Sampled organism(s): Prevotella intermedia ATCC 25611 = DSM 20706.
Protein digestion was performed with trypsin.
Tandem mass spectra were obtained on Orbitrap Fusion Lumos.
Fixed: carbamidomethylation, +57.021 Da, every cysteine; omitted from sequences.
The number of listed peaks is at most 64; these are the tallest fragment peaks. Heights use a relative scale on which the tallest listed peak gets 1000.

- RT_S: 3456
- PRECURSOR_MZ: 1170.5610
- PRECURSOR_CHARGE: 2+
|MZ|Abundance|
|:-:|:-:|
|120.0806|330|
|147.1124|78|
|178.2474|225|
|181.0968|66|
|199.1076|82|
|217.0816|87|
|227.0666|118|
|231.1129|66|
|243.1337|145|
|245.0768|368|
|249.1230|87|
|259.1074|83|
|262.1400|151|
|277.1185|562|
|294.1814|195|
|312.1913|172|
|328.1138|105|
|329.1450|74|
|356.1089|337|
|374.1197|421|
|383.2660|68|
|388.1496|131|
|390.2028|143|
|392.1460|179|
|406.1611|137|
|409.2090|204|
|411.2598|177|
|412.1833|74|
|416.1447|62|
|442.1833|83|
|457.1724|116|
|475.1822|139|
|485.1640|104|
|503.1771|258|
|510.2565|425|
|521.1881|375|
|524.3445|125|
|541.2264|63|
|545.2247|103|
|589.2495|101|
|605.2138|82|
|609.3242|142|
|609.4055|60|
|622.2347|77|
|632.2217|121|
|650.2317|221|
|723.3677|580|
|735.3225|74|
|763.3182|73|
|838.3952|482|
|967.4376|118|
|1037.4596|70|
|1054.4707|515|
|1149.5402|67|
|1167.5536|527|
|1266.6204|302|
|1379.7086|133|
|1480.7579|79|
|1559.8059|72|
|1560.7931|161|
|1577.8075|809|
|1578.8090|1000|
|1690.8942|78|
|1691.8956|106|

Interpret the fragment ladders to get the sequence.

For the precursor at m/z 1170.5610 in charge state 2+, the neutral mass is 2339.107 Da.

y-ion series, C-terminus onward, starting at 19.018 (water plus a proton):
y1 147.1124: +128.0946 = K
y2 262.1400: +115.0276 = D
y3 409.2090: +147.0690 = F
y4 510.2565: +101.0475 = T
y5 609.3242: +99.0677 = V
y6 723.3677: +114.0435 = N
y7 838.3952: +115.0275 = a gap consistent with D
y8 967.4376: +129.0424 = E
y9 1054.4707: +87.0331 = S
y10 1167.5536: +113.0829 = L/I
y11 1266.6204: +99.0668 = V
y12 1379.7086: +113.0882 = L/I
y13 1480.7579: +101.0493 = T
y14 1577.8075: +97.0496 = P
y15 1690.8942: +113.0867 = L/I
Last y ion to whole peptide (MH+): 649.22 = a stretch of undetermined residues

b series, N-terminal end first, starting from the mass of a proton (1.007):
b2 245.0768: +244.0695 = a gap, perhaps D + E, or M(+15.99) + P
b3 374.1197: +129.0429 = E
b4 521.1881: +147.0684 = F
b5 650.2317: +129.0436 = E
b6 763.3182: +113.0865 = L/I

These steps get as far as [244.0695 Da]EFELPTLVLSE[115.0275 Da]NVTFDK, leaving the gaps open. Each L may be isoleucine.

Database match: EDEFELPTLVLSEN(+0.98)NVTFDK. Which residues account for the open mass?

244.0695: ED, 244.070 by calculation
115.0275: N(+0.98), 115.027 by calculation
The whole peptide comes to 2339.106 Da, against 2339.107 measured.

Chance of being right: 0.95
Matched peaks:
| m/z | ion |
|---|---|
| 147.1124 | y1 |
| 262.1400 | y2 |
| 409.2090 | y3 |
| 510.2565 | y4 |
| 609.3242 | y5 |
| 723.3677 | y6 |
| 838.3952 | y7 |
| 967.4376 | y8 |
| 1054.4707 | y9 |
| 1167.5536 | y10 |
| 1266.6204 | y11 |
| 1379.7086 | y12 |
| 1480.7579 | y13 |
| 1577.8075 | y14 |
| 1690.8942 | y15 |
| 245.0768 | b2 |
| 374.1197 | b3 |
| 521.1881 | b4 |
| 650.2317 | b5 |
| 763.3182 | b6 |
| 1149.5402 | y10-H2O |
| 1559.8059 | y14-H2O |
| 1560.7931 | y14-NH3 |
| 227.0666 | b2-H2O |
| 356.1089 | b3-H2O |
| 503.1771 | b4-H2O |
| 632.2217 | b5-H2O |
| 217.0816 | a2 |
| 622.2347 | a5 |
| 735.3225 | a6 |
| 181.0968 | internal-PT-H2O |
| 199.1076 | internal-PT |
| 231.1129 | internal-TF-H2O |
| 243.1337 | internal-EL |
| 249.1230 | internal-TF |
| 259.1074 | internal-EF-H2O |
| 277.1185 | internal-EF |
| 294.1814 | internal-LPT-H2O |
| 312.1913 | internal-LPT |
| 329.1450 | internal-N(+0.98)NV |
| 388.1496 | internal-EFE-H2O |
| 390.2028 | internal-FEL |
| 392.1460 | internal-DEF |
| 406.1611 | internal-EFE |
| 411.2598 | internal-PTLV |
| 524.3445 | internal-PTLVL |
| 120.0806 | imm F |
| 1578.8090 | y14 13C |
| 1691.8956 | y15 13C |